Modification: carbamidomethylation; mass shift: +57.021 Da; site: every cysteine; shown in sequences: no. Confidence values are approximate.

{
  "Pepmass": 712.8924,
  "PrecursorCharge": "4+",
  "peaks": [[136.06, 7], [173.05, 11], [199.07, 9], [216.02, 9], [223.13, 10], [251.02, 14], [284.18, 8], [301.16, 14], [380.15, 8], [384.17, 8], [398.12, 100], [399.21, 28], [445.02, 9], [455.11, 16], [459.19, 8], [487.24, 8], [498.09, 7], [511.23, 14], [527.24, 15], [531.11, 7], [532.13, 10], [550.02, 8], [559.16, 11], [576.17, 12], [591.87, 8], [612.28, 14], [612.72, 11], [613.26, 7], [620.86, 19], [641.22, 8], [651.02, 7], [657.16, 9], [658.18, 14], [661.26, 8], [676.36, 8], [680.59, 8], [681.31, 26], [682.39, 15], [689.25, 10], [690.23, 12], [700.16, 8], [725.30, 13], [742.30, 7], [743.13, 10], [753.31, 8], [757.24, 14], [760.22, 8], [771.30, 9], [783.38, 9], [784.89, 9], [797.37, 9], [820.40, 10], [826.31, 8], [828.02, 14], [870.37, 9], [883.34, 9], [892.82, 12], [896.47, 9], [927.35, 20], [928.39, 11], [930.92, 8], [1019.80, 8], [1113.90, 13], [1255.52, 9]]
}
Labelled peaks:
398.12 → y3
399.21 → y3 M+1
927.35 → y8
527.24 → y4
757.24 → y6
658.18 → y5
928.39 → y8 M+1
797.37 → b15(2+)
1255.52 → y11
870.37 → y7
487.24 → b4
380.15 → y3-18
459.19 → a4
641.22 → y5-17
284.18 → y2
Candidates, best first:
* LPEFLAM[+15.9949]GKPVILPATNIGLVMENHK, 90%
Chemical formula: C130H214N32O35S2; Calculated mass: 2847.5391 Da; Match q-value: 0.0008; Species: Trichodesmium erythraeum

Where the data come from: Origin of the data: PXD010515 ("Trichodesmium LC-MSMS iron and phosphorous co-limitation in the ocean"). Sample from Trichodesmium erythraeum IMS101. The peptides result from digestion with trypsin. Note that the instrument was Orbitrap Fusion. The fragment scans are low resolution (about ±0.5 m/z).